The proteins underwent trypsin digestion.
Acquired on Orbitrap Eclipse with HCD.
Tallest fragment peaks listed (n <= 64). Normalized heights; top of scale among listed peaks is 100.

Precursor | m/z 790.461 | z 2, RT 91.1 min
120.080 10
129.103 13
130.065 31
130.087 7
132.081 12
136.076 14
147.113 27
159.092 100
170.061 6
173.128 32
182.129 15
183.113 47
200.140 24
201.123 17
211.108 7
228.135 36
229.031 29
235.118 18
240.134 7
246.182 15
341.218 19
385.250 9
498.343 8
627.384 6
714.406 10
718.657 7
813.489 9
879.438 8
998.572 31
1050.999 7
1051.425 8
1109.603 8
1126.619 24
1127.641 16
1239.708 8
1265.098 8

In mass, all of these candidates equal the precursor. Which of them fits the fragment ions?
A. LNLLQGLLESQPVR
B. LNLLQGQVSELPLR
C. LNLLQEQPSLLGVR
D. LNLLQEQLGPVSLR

Result: B, LNLLQGQVSELPLR. b and y ions with a match: 5 for A, 10 for B, 5 for C and 5 for D.

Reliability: secure
Labelled peaks: y3 +PLR (385.250) | y4 +L (498.343) | y5 +E (627.384) | y6 +S (714.406) | y7 +V (813.489) | y9 +GQ (998.572) | y10 +Q (1126.619) | y11 +L (1239.708) | b2 +LN (228.135) | b3 +L (341.218) | y10-17 (1109.603) | b2-17 (211.108) | a2 (200.140)